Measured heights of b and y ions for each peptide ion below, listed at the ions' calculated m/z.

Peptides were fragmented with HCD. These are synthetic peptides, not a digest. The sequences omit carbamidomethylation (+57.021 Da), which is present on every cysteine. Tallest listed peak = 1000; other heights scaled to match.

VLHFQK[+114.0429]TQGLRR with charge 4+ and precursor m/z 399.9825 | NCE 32
• 175.119  180 y1
• 213.160  20 b2
• 315.196  50 y5²⁺
• 350.219  100 b3
• 365.720  220 y6²⁺
• 462.257  590 y10³⁺
• 486.789  110 y7²⁺
• 499.951  80 y11³⁺
• 501.326  30 y4
• 550.818  230 y8²⁺
• 624.352  1000 y9²⁺
• 625.346  220 b5
• 692.881  50 y10²⁺

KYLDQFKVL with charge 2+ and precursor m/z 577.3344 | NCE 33
• 132.102  121 y1
• 231.170  485 y2
• 292.166  182 b2
• 359.265  242 y3
• 405.250  212 b3
• 462.253  61 b7²⁺
• 506.334  91 y4
• 511.787  575 b8²⁺
• 520.277  364 b4
• 634.392  91 y5
• 648.335  242 b5
• 749.419  151 y6
• 795.404  1000 b6
• 862.503  212 y7
• 923.499  697 b7
• 1022.567  30 b8
• 1025.567  212 y8

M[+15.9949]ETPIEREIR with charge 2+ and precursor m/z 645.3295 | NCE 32
• 175.119  340 y1
• 277.085  180 b2
• 288.203  900 y2
• 378.133  80 b3
• 417.246  20 y3
• 456.767  190 y7²⁺
• 507.291  1000 y8²⁺
• 571.812  40 y9²⁺
• 573.347  80 y4
• 912.526  100 y7
• 1002.456  230 b8
• 1115.540  40 b9

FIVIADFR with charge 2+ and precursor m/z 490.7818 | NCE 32
• 175.119  60 y1
• 261.160  520 b2
• 322.187  950 y2
• 360.228  90 b3
• 437.214  50 y3
• 508.251  260 y4
• 621.336  440 y5
• 720.404  1000 y6
• 833.488  50 y7

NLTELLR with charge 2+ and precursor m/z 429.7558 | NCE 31
• 175.119  130 y1
• 228.134  90 b2
• 288.203  70 y2
• 316.192  10 y5²⁺
• 329.182  20 b3
• 401.287  170 y3
• 530.330  280 y4
• 631.377  1000 y5
• 744.461  50 y6

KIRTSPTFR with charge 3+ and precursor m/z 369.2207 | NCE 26
• 175.119  50 y1
• 260.648  120 y4²⁺
• 293.687  20 b5²⁺
• 322.187  70 y2
• 342.214  10 b6²⁺
• 423.235  120 y3
• 432.738  130 y7²⁺
• 489.280  1000 y8²⁺
• 520.288  180 y4
• 586.367  20 b5
• 607.320  20 y5
• 708.367  20 y6

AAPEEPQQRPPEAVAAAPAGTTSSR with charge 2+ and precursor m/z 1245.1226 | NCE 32
• 175.119  110 y1
• 262.151  30 y2
• 349.183  30 y3
• 450.231  40 y4
• 608.300  40 y6
• 741.881  40 y16²⁺
• 750.876  30 b14²⁺
• 776.390  140 y8
• 819.932  30 y17²⁺
• 847.427  70 y9
• 883.961  40 y18²⁺
• 918.464  40 y10
• 989.501  60 y11
• 996.516  1000 y20²⁺
• 1007.490  230 b9
• 1061.038  470 y21²⁺
• 1088.569  40 y12
• 1159.607  200 y13
• 1174.085  150 y23²⁺
• 1209.604  40 y24²⁺
• 1330.639  120 b12
• 1385.702  30 y15
• 1482.755  390 y16
• 1571.781  40 b15
• 1713.855  100 b17

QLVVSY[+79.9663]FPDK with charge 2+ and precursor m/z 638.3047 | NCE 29
• 147.113  60 y1
• 242.150  280 b2
• 262.140  30 y2
• 341.218  200 b3
• 359.193  310 y3
• 440.287  20 b4
• 468.199  90 y7²⁺
• 506.261  140 y4
• 749.291  180 y5
• 836.323  1000 y6
• 935.391  940 y7
• 1034.459  690 y8
• 1147.543  40 y9

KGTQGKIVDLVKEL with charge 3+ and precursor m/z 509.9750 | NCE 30
• 132.102  317 y1
• 261.145  73 y2
• 300.677  98 b6²⁺
• 357.219  512 b7²⁺
• 389.239  708 y3
• 406.753  439 b8²⁺
• 415.230  146 b4
• 464.267  366 b9²⁺
• 488.308  463 y4
• 520.809  317 b10²⁺
• 557.348  98 y10²⁺
• 570.343  366 b11²⁺
• 600.346  1000 b6
• 634.390  244 b12²⁺
• 671.901  122 y12²⁺
• 698.912  317 b13²⁺
• 700.411  415 y13²⁺
• 713.430  268 b7
• 716.419  878 y6
• 815.487  488 y7
• 927.526  146 b9
• 928.571  146 y8
• 1040.610  122 b10

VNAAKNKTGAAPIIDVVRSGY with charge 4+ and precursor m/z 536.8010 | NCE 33
• 182.081  200 y1
• 214.119  340 b2
• 239.103  20 y2
• 285.156  210 b3
• 291.156  10 y5²⁺
• 326.135  20 y3
• 340.690  40 y6²⁺
• 356.193  70 b4
• 375.212  40 b12³⁺
• 454.745  10 y8²⁺
• 478.270  10 b10²⁺
• 482.236  250 y4
• 484.288  10 b5
• 511.287  20 y9²⁺
• 513.788  350 b11²⁺
• 554.305  40 y16³⁺
• 562.315  210 b12²⁺
• 581.304  890 y5
• 598.331  30 b6
• 618.857  490 b13²⁺
• 659.362  20 y13²⁺
• 675.399  30 b14²⁺
• 680.373  400 y6
• 682.376  50 y20³⁺
• 726.426  20 b7
• 732.912  210 b15²⁺
• 795.400  1000 y7
• 908.484  160 y8
• 953.547  30 b19²⁺
• 955.532  30 b10
• 1026.569  80 b11

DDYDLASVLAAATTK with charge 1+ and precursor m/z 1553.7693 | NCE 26
• 420.245  365 y4
• 491.282  613 y5
• 562.320  667 y6
• 622.235  226 b5
• 675.404  1000 y7
• 693.273  344 b6
• 774.472  269 y8
• 780.305  387 b7
• 861.504  226 y9
• 879.373  430 b8
• 932.541  226 y10
• 992.457  645 b9
• 1045.625  484 y11
• 1063.494  742 b10
• 1134.531  731 b11
• 1205.568  452 b12
• 1306.616  204 b13
• 1323.715  591 y13
• 1438.742  237 y14

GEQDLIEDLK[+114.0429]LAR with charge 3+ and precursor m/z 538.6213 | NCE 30
• 175.119  300 y1
• 187.071  850 b2
• 246.156  460 y2
• 301.193  210 y4²⁺
• 315.130  130 b3
• 357.735  310 y5²⁺
• 359.240  880 y3
• 415.248  180 y6²⁺
• 430.157  140 b4
• 479.769  260 y7²⁺
• 536.311  500 y8²⁺
• 543.241  160 b5
• 592.854  140 y9²⁺
• 601.378  630 y4
• 650.367  180 y10²⁺
• 656.325  60 b6
• 714.462  200 y5
• 785.368  10 b7
• 829.489  630 y6
• 900.395  30 b8
• 958.532  1000 y7
• 1013.479  20 b9
• 1071.616  280 y8
• 1184.700  80 y9
• 1299.727  20 y10